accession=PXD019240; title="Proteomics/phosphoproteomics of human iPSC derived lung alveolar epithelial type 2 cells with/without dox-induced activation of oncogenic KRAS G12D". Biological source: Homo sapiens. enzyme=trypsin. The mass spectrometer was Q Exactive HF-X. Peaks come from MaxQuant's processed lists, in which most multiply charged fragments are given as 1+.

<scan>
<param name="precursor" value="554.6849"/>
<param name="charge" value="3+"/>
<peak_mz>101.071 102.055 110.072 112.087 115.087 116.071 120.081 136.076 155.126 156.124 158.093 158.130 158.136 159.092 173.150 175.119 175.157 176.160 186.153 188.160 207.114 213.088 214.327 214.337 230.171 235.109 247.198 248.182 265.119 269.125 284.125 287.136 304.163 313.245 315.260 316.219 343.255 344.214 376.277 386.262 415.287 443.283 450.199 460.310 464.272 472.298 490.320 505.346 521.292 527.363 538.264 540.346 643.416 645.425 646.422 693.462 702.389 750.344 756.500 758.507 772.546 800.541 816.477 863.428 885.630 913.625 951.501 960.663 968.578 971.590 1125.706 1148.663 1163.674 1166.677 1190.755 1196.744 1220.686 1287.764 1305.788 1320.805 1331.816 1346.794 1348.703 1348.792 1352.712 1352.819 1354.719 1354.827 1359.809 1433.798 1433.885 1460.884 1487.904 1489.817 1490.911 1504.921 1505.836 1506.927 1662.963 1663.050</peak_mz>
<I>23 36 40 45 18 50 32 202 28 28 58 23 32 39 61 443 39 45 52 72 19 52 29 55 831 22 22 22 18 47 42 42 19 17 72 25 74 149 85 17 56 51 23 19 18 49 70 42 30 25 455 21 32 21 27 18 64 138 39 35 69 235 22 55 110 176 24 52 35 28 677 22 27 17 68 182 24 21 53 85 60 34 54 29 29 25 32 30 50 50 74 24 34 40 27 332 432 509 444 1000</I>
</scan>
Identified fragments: y1 = 376.277 | y2 = 490.320 | y4 = 960.663 | y6 = 1190.755 | b1 = 343.255 | b2 = 472.298 | b4 = 702.389 | a1 = 315.260 | immonium E = 102.055 | tag ion = 230.171
Candidates, best first: {"(tmt)-IETEIK(tmt)NK(tmt)": "high"}
Mods: a TMT 6/10/11-plex tag on the N-terminus, a TMT 6/10/11-plex tag on K6 and a TMT 6/10/11-plex tag on K8
Molecular formula: C66[13C]12H135N14[15N]3O21
Calculated monoisotopic mass: 1661.0332 Da
Error: -0.2 ppm
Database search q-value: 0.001
Protein's organism: Homo sapiens
Measured neutral mass: 1661.033 Da
Stretches of unproven order: T3-E4, I5-K6